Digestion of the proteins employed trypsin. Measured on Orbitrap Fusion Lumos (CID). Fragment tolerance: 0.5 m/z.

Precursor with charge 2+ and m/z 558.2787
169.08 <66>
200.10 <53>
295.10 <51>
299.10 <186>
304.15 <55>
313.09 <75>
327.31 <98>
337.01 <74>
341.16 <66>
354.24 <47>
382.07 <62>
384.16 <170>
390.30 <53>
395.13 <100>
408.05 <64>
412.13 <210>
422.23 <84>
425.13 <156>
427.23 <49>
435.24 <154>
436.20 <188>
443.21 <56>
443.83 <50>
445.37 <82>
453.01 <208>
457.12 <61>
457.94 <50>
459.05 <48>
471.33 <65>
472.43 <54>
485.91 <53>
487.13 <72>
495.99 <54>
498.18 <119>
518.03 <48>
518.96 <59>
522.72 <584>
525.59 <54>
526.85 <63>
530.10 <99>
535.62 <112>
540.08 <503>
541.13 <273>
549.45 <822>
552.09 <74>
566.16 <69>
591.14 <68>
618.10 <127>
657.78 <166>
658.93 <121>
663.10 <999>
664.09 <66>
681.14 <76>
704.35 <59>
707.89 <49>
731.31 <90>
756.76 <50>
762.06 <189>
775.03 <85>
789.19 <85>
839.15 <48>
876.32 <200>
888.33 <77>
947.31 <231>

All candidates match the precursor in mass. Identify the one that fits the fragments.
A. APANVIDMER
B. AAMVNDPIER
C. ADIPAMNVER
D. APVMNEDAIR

The answer is A.

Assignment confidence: 99%
Assignments:
- b2, 169.08
- y2, 304.15
- b4-NH3, 337.01
- a5, 425.13
- y3 or b5-H2O, 435.24
- b5-NH3, 436.20
- b5, 453.01
- y9++, 522.72
- parent-H2O++, 549.45
- b6, 566.16
- y5, 663.10
- b7, 681.14
- y6, 762.06
- y7, 876.32
- y8, 947.31